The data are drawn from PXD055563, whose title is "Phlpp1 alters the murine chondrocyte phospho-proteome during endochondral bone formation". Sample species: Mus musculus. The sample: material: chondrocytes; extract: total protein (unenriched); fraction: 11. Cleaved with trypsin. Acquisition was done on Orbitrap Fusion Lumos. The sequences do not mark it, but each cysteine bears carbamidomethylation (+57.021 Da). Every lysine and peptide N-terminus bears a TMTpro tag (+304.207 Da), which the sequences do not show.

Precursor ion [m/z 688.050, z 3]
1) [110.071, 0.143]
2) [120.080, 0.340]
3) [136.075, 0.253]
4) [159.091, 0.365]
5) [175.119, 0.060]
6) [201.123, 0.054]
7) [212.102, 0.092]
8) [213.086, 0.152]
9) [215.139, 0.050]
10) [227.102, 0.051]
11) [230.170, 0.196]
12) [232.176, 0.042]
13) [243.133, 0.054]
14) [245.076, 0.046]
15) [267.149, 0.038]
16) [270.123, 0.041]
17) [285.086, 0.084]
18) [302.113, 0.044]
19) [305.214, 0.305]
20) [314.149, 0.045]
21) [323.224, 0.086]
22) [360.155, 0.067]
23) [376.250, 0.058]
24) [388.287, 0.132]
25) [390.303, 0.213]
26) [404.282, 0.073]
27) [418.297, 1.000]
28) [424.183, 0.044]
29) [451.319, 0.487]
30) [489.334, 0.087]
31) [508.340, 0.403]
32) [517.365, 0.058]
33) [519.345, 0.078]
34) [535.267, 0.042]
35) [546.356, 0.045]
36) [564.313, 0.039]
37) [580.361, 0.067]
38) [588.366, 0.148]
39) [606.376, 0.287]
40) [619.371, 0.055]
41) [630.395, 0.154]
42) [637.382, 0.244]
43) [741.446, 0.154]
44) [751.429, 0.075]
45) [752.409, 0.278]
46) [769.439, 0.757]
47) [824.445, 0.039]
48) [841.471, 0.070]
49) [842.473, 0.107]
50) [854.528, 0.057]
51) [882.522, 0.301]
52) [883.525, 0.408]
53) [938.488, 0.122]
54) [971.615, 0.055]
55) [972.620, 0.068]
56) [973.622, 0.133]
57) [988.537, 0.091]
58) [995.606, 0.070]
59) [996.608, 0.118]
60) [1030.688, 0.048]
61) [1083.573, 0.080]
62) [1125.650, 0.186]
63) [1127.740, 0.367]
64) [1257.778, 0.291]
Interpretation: ITSYLLEWDEGK - 99%
Share of listed intensity explained: 57% | Bond coverage: 11 of 11 | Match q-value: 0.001
Labelled peaks: 136.08: Imm-Y; 159.09: Imm-W; 215.14: int LE-CO; 243.13: int LE; 245.08: int DE; 302.11: int WD; 305.21: tag ion; 390.30: a1; 418.30: b1; 451.32: y1; 508.34: y2; 519.35: b2; 588.37: b3-H2O; 606.38: b3; 619.37: y3-H2O; 637.38: y3; 741.45: a4; 751.43: b4-H2O; 752.41: y4; 769.44: b4; 854.53: a5; 882.52: b5; 938.49: y5; 995.61: b6